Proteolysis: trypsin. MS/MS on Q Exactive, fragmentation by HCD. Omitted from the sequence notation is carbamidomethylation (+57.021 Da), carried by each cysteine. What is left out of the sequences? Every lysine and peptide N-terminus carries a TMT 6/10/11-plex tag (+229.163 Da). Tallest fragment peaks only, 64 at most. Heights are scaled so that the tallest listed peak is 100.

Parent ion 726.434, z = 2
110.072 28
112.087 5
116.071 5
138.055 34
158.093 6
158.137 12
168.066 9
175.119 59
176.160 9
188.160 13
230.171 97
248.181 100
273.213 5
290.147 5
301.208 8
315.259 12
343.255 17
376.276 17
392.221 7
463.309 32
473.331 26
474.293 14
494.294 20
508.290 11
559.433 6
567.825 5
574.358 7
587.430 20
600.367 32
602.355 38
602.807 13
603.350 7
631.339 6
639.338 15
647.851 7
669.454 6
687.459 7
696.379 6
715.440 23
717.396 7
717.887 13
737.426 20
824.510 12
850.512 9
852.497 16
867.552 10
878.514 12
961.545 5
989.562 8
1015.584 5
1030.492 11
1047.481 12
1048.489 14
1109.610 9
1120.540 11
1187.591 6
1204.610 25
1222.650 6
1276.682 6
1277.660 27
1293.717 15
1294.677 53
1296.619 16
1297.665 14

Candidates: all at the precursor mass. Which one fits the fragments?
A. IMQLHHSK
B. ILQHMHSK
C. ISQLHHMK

A fits best.

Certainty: 99%
Fragment matches:
y1+ 376.28
y2+ 463.31
y3+ 600.37
y4+ 737.43
y5+ 850.51
y7+ 1109.61
b1+ 343.26
b2+ 474.29
b3+ 602.36
b4+ 715.44
b5+ 852.50
b6+ 989.56
y6-NH3+ 961.55
a1+ 315.26
a3+ 574.36
immonium H 110.07
whole tag 230.17